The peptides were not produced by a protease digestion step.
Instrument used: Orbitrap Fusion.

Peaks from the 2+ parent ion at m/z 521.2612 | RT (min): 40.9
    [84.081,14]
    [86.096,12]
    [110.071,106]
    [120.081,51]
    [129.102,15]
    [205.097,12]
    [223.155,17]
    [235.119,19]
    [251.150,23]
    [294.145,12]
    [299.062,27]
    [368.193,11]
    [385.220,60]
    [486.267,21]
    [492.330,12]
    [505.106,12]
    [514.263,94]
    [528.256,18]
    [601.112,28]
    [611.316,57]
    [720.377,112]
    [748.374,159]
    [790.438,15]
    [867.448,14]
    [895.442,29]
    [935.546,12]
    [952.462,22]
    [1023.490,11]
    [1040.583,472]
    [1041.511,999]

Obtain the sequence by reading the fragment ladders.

Since the precursor at m/z 521.2612 has charge 2+, its neutral mass is 1040.508 Da.

b series from the N-terminal end, starting value H+ (1.007):
b(n) 385.220: +384.213 = a gap, not read here
b(n) 514.263: +129.043 = E
b(n) 611.316: +97.053 = P
b(n) 748.374: +137.058 = H
b(n) 895.442: +147.068 = F
b(n) 952.462: +57.020 = G
What is left from the last b ion to MH+ less water: 71.04 = A

These steps get as far as {384.213}EPHFGA, leaving the gaps open.

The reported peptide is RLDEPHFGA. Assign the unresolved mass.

RLD accounts for the 384.213 gap (calc. 384.212).
Whole peptide: calculated 1040.504 Da, measured 1040.508.

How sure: 99%
Fragment annotation: parent (1041.51), b6 (748.37), a6 (720.38), immonium H (110.07), b4 (514.26), b3 (385.22), b5 (611.32), immonium F (120.08), b7 (895.44), b8 (952.46), a4 (486.27), y5 (528.26), a7 (867.45), immonium L/I (86.10), y3 (294.15), b3-NH3 (368.19)